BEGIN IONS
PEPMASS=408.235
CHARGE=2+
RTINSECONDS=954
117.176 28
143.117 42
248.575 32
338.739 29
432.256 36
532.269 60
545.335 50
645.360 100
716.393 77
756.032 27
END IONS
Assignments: 532.269 y4 | 645.360 y5 +L | 716.393 y6 +A | 143.117 a2
Possible peptides:
* VALDEIR (0.99)
Modified residues: none
Molecular formula: C35H62N10O12
Calculated monoisotopic mass: 814.4549 Da
Share of listed intensity explained: 58%
Cleavages seen: 3 of 6
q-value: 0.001
Species: Eubacterium maltosivorans
Measured neutral mass: 814.455 Da

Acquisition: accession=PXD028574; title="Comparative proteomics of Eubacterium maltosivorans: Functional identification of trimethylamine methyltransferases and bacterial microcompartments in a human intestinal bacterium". The sample originates from Eubacterium maltosivorans. The sample: material: cells; medium: basal medium with 2.5 g/L peptone and 2.5 g/L yeast extract; treatment: carnitine; dose: 20 mM; time: late exponential phase. Peptides were produced with trypsin as the protease. Spectra from Orbitrap Exploris 480, fragmentation method HCD.